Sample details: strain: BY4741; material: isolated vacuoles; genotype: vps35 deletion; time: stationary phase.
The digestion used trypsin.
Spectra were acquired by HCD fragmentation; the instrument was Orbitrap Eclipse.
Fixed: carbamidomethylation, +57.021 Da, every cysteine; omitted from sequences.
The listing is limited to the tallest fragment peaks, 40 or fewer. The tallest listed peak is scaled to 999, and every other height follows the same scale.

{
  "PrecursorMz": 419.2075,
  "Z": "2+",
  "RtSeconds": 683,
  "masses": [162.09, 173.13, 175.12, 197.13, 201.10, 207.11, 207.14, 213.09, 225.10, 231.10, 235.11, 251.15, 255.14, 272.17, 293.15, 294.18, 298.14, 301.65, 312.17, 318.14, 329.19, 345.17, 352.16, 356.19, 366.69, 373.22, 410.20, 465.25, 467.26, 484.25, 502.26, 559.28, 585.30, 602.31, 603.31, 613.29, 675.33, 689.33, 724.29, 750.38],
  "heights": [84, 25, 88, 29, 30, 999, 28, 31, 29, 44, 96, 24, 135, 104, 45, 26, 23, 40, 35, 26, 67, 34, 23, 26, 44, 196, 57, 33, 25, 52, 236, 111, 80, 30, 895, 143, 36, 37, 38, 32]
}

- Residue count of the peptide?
  7 amino acid residues.

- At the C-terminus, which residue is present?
  Arginine (R).

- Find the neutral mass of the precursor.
  Using (m/z − 1.00728) × 2, the mass is 836.400 Da.

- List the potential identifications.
  1. SFTETPR (high, 99%)

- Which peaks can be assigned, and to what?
  175.12 -> y1, 272.17 -> y2, 373.22 -> y3, 502.26 -> y4, 603.31 -> y5, 750.38 -> y6, 235.11 -> b2, 255.14 -> y2-17, 356.19 -> y3-17, 484.25 -> y4-18, 585.30 -> y5-18, 293.15 -> y5-18^2, 366.69 -> y6-18^2, 318.14 -> b3-18, 207.11 -> a2, 410.20 -> precursor-18^2, 213.09 -> int TE-18, 231.10 -> int TE

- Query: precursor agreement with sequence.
  Since the calculated m/z is 419.2087, the error works out to -2.8 ppm.

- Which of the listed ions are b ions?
  b2.

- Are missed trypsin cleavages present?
  Missed sites: 0.

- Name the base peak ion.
  The peak at m/z 207.11 belongs to a2, i.e. the first 2 residues (SF), charge 1+, minus CO.